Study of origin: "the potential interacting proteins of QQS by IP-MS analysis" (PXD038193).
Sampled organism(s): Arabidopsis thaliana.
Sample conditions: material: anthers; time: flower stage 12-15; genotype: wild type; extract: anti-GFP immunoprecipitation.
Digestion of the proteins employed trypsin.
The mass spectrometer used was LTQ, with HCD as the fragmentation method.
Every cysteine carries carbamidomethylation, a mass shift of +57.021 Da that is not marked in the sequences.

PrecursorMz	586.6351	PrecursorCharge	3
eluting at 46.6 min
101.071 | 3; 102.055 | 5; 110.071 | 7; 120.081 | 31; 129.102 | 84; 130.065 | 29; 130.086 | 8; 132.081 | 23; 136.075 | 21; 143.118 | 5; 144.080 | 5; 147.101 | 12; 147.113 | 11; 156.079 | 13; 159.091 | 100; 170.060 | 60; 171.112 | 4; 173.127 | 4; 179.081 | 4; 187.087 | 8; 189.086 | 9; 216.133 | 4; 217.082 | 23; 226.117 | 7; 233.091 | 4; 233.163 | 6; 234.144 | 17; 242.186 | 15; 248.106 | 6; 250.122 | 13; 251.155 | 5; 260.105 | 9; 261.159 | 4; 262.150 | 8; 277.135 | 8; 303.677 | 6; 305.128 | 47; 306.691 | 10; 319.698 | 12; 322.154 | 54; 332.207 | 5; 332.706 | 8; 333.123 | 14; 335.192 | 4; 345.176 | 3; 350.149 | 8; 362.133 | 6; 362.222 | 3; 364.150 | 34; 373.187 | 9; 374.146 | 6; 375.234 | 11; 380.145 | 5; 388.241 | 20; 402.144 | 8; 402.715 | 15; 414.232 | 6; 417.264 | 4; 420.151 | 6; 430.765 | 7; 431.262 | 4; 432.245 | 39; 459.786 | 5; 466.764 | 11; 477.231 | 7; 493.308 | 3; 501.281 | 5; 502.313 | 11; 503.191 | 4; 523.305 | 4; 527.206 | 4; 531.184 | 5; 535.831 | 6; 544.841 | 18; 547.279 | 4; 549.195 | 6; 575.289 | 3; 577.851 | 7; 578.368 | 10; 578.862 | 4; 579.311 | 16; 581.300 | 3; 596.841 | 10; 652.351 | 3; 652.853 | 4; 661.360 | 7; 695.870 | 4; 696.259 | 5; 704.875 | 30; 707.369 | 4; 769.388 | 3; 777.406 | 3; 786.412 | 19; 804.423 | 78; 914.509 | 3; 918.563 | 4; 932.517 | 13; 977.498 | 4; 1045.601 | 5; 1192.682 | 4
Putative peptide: WYSEFLKPQFPTSK
Certainty: firm, 99%
Formula: C86H120N18O22
Error: +0.6 ppm
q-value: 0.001
Neutral mass: 1756.883 Da
Assigned peaks: immonium W (159.09), y1-H2O (129.10), y7 (804.42), a2 (322.15), y4 (432.25), int. SEF (364.15), immonium F (120.08), y12²⁺ (704.88), int. SE (217.08), immonium Y (136.08), y13²⁺ (786.41), y2 (234.14), y5 (579.31), y7²⁺ (402.72), int. LK (242.19), y8 (932.52), y8²⁺ (466.76), y1 (147.11), y10²⁺ (596.84), int. PQF (373.19), int. TS (189.09), b2 (350.15), y1-NH3 (130.09), int. PQ (226.12), int. SEFL (477.23), y11²⁺ (661.36), y4-H2O (414.23), int. FL-CO (233.16), int. YSE-H2O (362.13), int. KPQF (501.28), y9 (1045.60), immonium E (102.06), int. YSE (380.15), int. FL (261.16), y6 (707.37), y10 (1192.68), y3 (335.19), y2-H2O (216.13), y12-H2O²⁺ (695.87), y11-NH3²⁺ (652.85), y9²⁺ (523.31), y11-H2O²⁺ (652.35), y8-H2O (914.51), y13-H2O²⁺ (777.41), immonium Q (101.07)